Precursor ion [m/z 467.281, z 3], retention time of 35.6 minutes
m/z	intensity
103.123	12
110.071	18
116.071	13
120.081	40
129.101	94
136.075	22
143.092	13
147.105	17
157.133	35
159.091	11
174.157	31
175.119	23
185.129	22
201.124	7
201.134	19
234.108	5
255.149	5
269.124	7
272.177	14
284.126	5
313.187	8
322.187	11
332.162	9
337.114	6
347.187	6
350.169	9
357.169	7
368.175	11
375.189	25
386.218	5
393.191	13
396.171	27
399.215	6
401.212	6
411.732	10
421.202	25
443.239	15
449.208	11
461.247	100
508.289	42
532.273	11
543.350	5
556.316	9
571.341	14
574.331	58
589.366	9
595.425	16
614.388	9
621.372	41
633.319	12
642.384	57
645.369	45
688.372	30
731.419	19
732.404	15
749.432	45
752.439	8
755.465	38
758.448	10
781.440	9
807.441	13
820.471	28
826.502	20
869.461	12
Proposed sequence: KLDTIALALGTQR
Confidence: 0.99
PTMs: none; Cleavages seen: 6 of 12; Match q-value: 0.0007; Precursor neutral mass: 1398.821 Da; Residues the ladder does not order: K1-I5, G10-Q12
Annotation: 175.119 y1 +R; 461.247 y4 +GTQ; 574.331 y5 +L; 645.369 y6 +A; 758.448 y7 +L; 571.341 b5; 642.384 b6 +A; 755.465 b7 +L; 826.502 b8 +A; 386.218 y3-H2O; 443.239 y4-H2O; 556.316 y5-H2O; 313.187 b6-NH3(2+); 543.350 a5; 614.388 a6

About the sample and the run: Digestion: trypsin.